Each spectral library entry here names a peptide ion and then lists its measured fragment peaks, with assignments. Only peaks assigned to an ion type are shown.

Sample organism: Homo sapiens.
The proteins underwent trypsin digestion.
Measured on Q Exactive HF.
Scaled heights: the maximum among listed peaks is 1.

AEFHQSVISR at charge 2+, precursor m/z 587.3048
    110.0715,0.67 "imm. H"
    112.0875,0.08 "imm. R-NH3"
    120.0811,0.40 "imm. F"
    158.0926,0.10 "y1-NH3"
    173.0926,0.20 "a2"
    175.1194,0.42 "y1"
    201.0874,0.27 "b2"
    257.1394,0.12 "int(FH-CO)"
    262.1516,0.10 "y2"
    285.1351,0.24 "int(FH)"
    413.1930,0.08 "int(FHQ)"
    413.7314,0.56 "y7++"
    457.2214,0.12 "a4"
    485.2140,0.11 "b4"
    487.2654,0.24 "y8++"
    542.7820,0.09 "y9-H2O++"
    561.3369,0.59 "y5"
    578.2946,0.08 "precursor-H2O++"
    613.2728,0.08 "b5"
    671.3835,0.11 "y6-H2O"
    672.3720,0.15 "y6-NH3"
    689.3959,1.00 "y6"
    826.4547,0.40 "y7"
    973.5239,0.21 "y8"
Est. probability: 99%

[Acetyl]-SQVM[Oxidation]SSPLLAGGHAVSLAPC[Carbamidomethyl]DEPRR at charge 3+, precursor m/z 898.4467
    110.0716,0.14 "imm. H"
    129.0662,0.26 "int(AG)"
    175.1194,0.29 "y1"
    201.1244,0.07 "int(SL)"
    240.0985,0.84 "b2-H2O"
    258.1097,0.33 "b2"
    329.1844,0.08 "a3"
    339.1682,0.07 "b3-H2O"
    357.1786,0.49 "b3"
    428.2743,0.11 "y3"
    465.2192,0.15 "y7++"
    486.2081,0.08 "b4-H2O"
    504.2121,0.13 "b4"
    557.3216,0.21 "y4"
    811.3992,0.19 "y15++"
    846.9199,0.25 "y16++"
    903.4686,0.15 "y17++"
    960.0162,0.09 "y18++"
    1000.0202,0.08 "y19-NH3++"
    1008.5274,1.00 "y19++"
    1043.5443,0.06 "y20-NH3++"
    1052.0493,0.29 "y20++"
    1086.5612,0.07 "y21-H2O++"
    1087.0557,0.12 "y21-NH3++"
    1095.5668,0.69 "y21++"
    1137.0872,0.43 "y22-CH4SO++"
    1160.5836,0.08 "y22-NH3++"
    1169.0797,0.47 "y22++"
    1186.6116,0.14 "y23-CH4SO++"
    1218.6234,0.13 "y23++"
Est. probability: 99%